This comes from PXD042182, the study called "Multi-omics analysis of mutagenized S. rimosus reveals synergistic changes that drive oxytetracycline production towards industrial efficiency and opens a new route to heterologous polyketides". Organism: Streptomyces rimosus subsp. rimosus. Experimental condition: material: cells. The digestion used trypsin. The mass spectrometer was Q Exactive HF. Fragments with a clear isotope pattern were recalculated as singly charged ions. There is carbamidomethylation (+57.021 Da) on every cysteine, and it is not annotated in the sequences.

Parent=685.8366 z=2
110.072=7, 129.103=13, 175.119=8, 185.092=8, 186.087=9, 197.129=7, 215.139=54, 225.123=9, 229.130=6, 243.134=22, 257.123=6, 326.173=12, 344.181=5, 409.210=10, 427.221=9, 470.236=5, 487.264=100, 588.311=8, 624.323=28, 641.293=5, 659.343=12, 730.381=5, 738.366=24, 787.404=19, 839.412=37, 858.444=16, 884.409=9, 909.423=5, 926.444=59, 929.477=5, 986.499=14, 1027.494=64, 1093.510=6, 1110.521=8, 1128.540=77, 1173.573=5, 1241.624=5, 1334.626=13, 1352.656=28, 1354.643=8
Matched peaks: 175.119: y1 +R, 487.264: y4 +PNT, 624.323: y5 +H, 738.366: y6 +N, 839.412: y7 +T, 926.444: y8 +S, 1027.494: y9 +T, 1128.540: y10 +T, 1241.624: y11 +L, 243.134: b2 +EL, 344.181: b3 +T, 884.409: b8, 470.236: y4-NH3, 909.423: y8-NH3, 1110.521: y10-H2O, 225.123: b2-H2O, 326.173: b3-H2O, 427.221: b4-H2O, 215.139: a2, 110.072: H immonium
Candidate sequences:
1. ELTTSTNHPNTR, probability 0.99
Formula: C55H91N19O22 | Precursor mass error: +0.0 ppm | Intensity explained: 73% | Bonds covered: 9 of 11 | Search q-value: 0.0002 | Order not shown by the fragments: P9-T11